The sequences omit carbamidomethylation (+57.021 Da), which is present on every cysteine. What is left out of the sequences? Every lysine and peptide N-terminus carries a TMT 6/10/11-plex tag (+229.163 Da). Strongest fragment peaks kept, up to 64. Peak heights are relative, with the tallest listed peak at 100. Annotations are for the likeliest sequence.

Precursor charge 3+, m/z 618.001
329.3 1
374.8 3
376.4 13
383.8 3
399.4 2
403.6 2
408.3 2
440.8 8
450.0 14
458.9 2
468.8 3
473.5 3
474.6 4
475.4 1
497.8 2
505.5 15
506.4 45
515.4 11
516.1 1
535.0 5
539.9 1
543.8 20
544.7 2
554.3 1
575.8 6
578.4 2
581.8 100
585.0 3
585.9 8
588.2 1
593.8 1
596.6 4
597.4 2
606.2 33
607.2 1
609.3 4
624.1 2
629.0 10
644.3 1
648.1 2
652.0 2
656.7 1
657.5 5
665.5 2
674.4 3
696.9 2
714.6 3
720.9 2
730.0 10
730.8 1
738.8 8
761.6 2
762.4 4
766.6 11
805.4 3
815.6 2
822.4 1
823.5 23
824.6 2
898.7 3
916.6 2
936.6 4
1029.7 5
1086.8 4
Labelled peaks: {"376.4": "y1 +K", "505.5": "y2 +E", "606.2": "y3 +T", "766.6": "y4 +C", "383.8": "y4^2", "823.5": "y5 +G", "936.6": "y6 +L", "468.8": "y6^2", "714.6": "b5", "408.3": "b6^2 +T", "458.9": "b7^2 +T", "1029.7": "b8 +L", "1086.8": "b9 +G", "543.8": "b9^2", "624.1": "b10^2 +C", "674.4": "b11^2 +T", "450.0": "b7-H2O^2", "506.4": "b8-H2O^2", "535.0": "b9-H2O^2", "665.5": "b11-H2O^2", "730.0": "b12-H2O^2", "515.4": "b3 or b8^2", "607.2": "y3 M+1", "824.6": "y5 M+1"}
Candidates, best first:
1. DVAAQTTLGCTEK (prob. 99%)
Mods: only the fixed ones
Theoretical neutral mass: 1850.9814 Da
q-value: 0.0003
From protein: KN motif and ankyrin repeat domain-containing protein 3 (Kank3, Q9Z1P7)
Position in protein: 393-405
Species: Mus musculus
Neutral mass: 1850.981 Da

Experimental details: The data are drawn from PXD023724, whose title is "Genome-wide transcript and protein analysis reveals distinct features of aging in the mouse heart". Sample origin: Mus musculus. Sample conditions: strain: Diversity Outbred; material: heart; mixed in run: 10 mice of ages 6, 12 and 18 months, both sexes. The digesting enzyme was trypsin. Spectra from Orbitrap Fusion, fragmentation method CID. The fragment scans are low resolution (about ±0.5 m/z).